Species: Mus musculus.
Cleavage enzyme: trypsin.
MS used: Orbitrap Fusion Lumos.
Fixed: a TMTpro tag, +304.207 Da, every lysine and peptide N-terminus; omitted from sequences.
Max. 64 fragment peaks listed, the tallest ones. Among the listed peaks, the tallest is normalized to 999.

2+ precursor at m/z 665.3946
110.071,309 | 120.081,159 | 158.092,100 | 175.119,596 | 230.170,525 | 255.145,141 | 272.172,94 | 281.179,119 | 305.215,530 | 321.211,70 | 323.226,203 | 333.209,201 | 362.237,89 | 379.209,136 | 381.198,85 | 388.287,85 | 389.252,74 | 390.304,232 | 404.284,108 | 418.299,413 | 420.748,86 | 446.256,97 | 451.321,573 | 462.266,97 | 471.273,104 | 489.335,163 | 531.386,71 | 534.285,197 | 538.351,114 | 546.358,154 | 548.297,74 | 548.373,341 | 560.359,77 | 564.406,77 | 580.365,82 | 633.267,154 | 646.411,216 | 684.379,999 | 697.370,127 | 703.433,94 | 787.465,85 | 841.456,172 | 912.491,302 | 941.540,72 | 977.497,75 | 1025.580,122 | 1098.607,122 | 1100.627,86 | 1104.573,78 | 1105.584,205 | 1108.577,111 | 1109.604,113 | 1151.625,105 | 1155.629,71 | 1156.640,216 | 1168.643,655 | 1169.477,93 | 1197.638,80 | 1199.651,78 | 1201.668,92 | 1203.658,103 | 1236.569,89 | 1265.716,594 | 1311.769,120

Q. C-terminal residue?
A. R (arginine).

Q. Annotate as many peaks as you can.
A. 175.119 [y1], 389.252 [y3], 684.379 [y6], 912.491 [y8], 418.299 [b1], 531.386 [b2], 646.411 [b3], 703.433 [b4], 420.748 [b5^2], 941.540 [b6], 471.273 [b6^2], 158.092 [y1-NH3], 462.266 [b6-H2O^2], 390.304 [a1], 110.071 [imm(H)], 305.215 [intact tag]

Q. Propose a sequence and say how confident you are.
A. ILN[Deamidated]GHTLTR
Confidence in the match: 0.90

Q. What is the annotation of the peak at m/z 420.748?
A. It is b5^2 at m/z 420.748: the first 5 residues (ILNGH), charge 2+.

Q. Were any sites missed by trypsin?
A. It has none.

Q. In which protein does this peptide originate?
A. Mitochondrial proton/calcium exchanger protein (Letm1, Q9Z2I0), residues 184 to 192.